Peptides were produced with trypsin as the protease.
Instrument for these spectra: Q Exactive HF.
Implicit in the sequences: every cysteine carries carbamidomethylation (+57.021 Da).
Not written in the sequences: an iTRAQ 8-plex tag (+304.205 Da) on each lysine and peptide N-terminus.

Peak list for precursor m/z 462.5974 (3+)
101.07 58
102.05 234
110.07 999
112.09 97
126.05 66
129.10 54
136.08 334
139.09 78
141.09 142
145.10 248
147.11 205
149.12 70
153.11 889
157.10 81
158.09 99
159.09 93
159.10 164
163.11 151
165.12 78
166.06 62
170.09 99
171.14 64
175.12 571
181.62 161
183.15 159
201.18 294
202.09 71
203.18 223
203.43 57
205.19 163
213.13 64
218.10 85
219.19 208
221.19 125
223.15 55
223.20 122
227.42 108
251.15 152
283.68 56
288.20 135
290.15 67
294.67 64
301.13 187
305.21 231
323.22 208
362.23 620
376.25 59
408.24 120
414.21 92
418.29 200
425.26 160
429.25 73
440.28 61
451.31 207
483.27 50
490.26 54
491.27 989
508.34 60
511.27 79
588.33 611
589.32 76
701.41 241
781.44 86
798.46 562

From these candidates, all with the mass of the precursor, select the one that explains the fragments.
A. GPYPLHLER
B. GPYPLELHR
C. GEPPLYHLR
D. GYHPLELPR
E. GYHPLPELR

Candidate C, GEPPLYHLR.

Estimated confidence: near certain, 99%
Labelled peaks:
- 175.12: y1 +R
- 288.20: y2 +L
- 425.26: y3 +H
- 213.13: y3²⁺
- 294.67: y4²⁺ +Y
- 701.41: y5 +L
- 362.23: b1 +G
- 491.27: b2 +E
- 588.33: b3 +P
- 798.46: b5 +PL
- 158.09: y1-NH3
- 408.24: y3-NH3
- 781.44: y6-NH3
- 223.15: internal HL-CO
- 251.15: internal HL
- 301.13: internal YH
- 414.21: internal LYH
- 102.05: immonium E
- 110.07: immonium H
- 112.09: immonium R-NH3
- 136.08: immonium Y